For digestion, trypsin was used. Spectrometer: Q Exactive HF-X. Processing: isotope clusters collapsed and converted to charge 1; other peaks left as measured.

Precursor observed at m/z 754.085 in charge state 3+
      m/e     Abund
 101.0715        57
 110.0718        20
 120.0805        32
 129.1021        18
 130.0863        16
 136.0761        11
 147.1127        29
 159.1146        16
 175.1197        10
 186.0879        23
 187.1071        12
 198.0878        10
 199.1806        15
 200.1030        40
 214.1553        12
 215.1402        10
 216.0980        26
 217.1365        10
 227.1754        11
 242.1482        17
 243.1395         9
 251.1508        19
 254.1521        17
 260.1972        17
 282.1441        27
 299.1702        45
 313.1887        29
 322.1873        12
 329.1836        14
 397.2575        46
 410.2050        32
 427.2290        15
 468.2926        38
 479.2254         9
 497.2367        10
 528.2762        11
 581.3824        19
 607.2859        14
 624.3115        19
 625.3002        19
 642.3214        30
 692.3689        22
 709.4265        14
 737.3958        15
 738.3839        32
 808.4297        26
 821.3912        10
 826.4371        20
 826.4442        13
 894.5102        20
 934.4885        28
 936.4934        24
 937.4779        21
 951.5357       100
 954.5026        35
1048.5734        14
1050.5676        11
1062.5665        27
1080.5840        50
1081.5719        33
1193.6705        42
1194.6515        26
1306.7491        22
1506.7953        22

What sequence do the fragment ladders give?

Given a precursor m/z of 754.085 and a charge of 3+, the neutral mass equals 2259.233 Da.

y ions, from the C-terminus, starting at water plus a proton (19.018):
y1 147.1127: +128.0949 = K
y2 260.1972: +113.0845 = L/I
y3 397.2575: +137.0603 = H
y4 468.2926: +71.0351 = A
y5 581.3824: +113.0898 = L/I
y6 709.4265: +128.0441 = Q
y8 894.5102: +185.0837 = a gap that may be A + N, or G + Q (this step gives no order)
y9 951.5357: +57.0255 = G
y10 1080.5840: +129.0483 = E
y11 1193.6705: +113.0865 = L/I
y12 1306.7491: +113.0786 = L/I
From: last y ion; to: whole peptide (MH+); difference: 953.49 = a stretch of undetermined residues

b-ion series, N-terminus onward, starting at 1.007 (a proton):
b2 186.0879: +185.0806 = a gap that may be A + N, or G + Q (this step gives no order)
b3 299.1702: +113.0823 = L/I
b4 427.2290: +128.0588 = Q
b6 642.3214: +215.0924 = a gap that may be N + T, or Q + S (this step gives no order)
b8 826.4442: +184.1228 = a gap that may be A + L/I (this step gives no order)
b9 954.5026: +128.0584 = Q

The steps fix [gap 185.0806]LQ[gap 215.0924][gap 184.1228]QLLEG[gap 185.0837]QLAHLK, where a mass stands for residues that they leave open. Any L could be I.

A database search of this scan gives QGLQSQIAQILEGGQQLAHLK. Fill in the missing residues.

QG weighs 185.080, for the gap of 185.0806.
SQ weighs 215.091, for the gap of 215.0924.
IA weighs 184.121, for the gap of 184.1228.
GQ weighs 185.080, for the gap of 185.0837.
The peptide's calculated mass is 2259.234 Da.

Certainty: 99%
Explained peaks:
y9	951.54
a1	101.07
y10	1080.58
y3	397.26
b3	299.17
y11	1193.67
AQ internal	200.10
y4	468.29
b9	954.50
b7-NH3	738.38
b4-NH3	410.21
b6	642.32
QIA internal	313.19
y1	147.11
b3-NH3	282.14
y10-H2O	1062.57
b8-H2O	808.43
QS internal	216.10
b9-H2O	936.49
b2	186.09
y12	1306.75
b9-NH3	937.48
imm H	110.07
y8	894.51
b6-NH3	625.30
HL internal	251.15
y5	581.38
b6-H2O	624.31
y1-H2O	129.10
LQ internal	242.15
y2	260.20
y1-NH3	130.09
IL-CO internal	199.18
b7-H2O	737.40
b4	427.23
y6	709.43
LQS internal	329.18
b20-H2O^2+	1048.57
b8	826.44
LAH internal	322.19
LQ-CO internal	214.16
IL internal	227.18
b10-NH3	1050.57
QS-H2O internal	198.09
b5-NH3	497.24